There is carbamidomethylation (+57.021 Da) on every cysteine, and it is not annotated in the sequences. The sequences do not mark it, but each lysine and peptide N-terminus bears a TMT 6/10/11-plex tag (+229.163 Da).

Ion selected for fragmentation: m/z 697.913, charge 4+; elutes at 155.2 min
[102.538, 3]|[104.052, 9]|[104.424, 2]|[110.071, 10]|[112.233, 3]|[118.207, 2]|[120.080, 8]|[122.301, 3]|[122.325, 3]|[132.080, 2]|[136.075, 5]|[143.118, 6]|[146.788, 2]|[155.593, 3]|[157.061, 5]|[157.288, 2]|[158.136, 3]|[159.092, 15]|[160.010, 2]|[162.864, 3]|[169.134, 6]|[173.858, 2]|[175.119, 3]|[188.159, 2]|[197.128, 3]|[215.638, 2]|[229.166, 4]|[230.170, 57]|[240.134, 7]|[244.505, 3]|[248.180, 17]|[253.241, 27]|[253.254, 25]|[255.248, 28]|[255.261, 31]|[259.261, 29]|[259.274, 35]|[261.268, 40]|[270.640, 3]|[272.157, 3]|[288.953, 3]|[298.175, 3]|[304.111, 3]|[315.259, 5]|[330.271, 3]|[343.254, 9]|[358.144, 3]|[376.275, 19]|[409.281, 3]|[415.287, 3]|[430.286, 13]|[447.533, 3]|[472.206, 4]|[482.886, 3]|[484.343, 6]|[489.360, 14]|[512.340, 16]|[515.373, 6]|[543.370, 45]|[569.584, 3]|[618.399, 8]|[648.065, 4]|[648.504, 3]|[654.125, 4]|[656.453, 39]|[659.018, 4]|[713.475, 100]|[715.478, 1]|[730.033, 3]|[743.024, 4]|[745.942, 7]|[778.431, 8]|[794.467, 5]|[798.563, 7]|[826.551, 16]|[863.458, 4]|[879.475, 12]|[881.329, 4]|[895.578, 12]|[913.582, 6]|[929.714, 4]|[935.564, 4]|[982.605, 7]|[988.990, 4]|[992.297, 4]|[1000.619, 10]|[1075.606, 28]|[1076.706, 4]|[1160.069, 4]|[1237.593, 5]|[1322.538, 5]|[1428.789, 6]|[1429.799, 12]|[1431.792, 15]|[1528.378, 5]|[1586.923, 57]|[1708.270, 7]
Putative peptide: ISLLGLSSMAPGKPVTCEIK (firm, 99%)
Modified residues: only the fixed ones; Molecular formula: C116[13C]12H221N26[15N]3O34S2; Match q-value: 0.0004; From protein: Aconitate hydratase, mitochondrial (MGAL_10B008954, A0A8B6CGZ3); Taxon: Mytilus galloprovincialis; Precursor neutral mass: 2787.623 Da; Order not shown by the fragments: M9-A10, P11-K13, P14-V15
Fragment annotation:
y1: 376.275
y2: 489.360
y3: 618.399
y4: 778.431
y5: 879.475
y7: 1075.606
y10: 1586.923
b1: 343.254
b2: 430.286
b3: 543.370
b4: 656.453
b5: 713.475
b6: 826.551
b7: 913.582
b8: 1000.619
b7-H2O: 895.578
b8-H2O: 982.605
a1: 315.259
a3: 515.373
a6: 798.563
PV-CO internal: 169.134
PV internal: 197.128
PVT internal: 298.175
GK internal: 415.287
PGK internal: 512.340
Imm-M: 104.052
cleaved tag: 230.170

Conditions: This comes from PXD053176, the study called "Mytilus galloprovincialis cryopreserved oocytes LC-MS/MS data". Biological source: Mytilus galloprovincialis. Experimental condition: material: oocytes; multiplexed conditions: seawater control, DMSO 1.5 M, ethylene glycol 1.5 M, each cryoprotectant with flash freezing or monitored slow freezing; fraction: 8. The sample was digested using trypsin. Recorded on LTQ Orbitrap Elite.